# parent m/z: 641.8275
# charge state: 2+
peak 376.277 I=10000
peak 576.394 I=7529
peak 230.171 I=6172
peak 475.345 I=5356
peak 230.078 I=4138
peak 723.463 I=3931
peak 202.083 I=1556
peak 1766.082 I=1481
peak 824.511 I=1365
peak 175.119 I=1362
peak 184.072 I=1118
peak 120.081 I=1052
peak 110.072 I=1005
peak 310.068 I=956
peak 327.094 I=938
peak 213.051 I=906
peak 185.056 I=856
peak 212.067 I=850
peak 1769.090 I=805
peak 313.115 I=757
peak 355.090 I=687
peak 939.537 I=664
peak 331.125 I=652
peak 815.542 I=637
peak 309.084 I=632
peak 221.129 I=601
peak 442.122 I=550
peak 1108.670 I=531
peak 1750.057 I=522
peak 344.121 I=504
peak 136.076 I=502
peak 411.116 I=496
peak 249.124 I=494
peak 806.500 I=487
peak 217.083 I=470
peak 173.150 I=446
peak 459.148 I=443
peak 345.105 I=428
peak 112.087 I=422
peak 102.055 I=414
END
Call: NDNDTFTVK(+229.16) - 0.99
Formula: C52[13C]4H88N13[15N]O20; Intensity explained: 79%; Bond coverage: 7 of 8; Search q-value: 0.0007; Measured neutral mass: 1281.640 Da
Marked peaks: y1 = 376.277, y2 = 475.345, y3 = 576.394, y4 = 723.463, y5 = 824.511, y6 = 939.537, b2 = 230.078, b3 = 344.121, b4 = 459.148, y5-H2O = 806.500, b2-H2O = 212.067, b2-NH3 = 213.051, b3-NH3 = 327.094, b4-NH3 = 442.122, a2 = 202.083, int(DT) = 217.083, int(TF-CO) = 221.129, int(TF) = 249.124, int(NDT-H2O) = 313.115, int(NDT) = 331.125, int(DND) = 345.105, immonium F = 120.081, whole tag = 230.171

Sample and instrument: The origin of the sample is Homo sapiens. Experimental condition: strain: iPSC line with NKX2-1 GFP and SFTPC tdTomato reporters; material: iPSC-derived alveolar epithelial type 2 cells; genotype: doxycycline-inducible KRAS G12D in AAVS1; extract: whole proteome; tmt mix: doxycycline vs vehicle. Proteins were digested with trypsin. The peptides were measured on Q Exactive HF-X. Processing: isotope clusters collapsed and converted to charge 1; other peaks left as measured.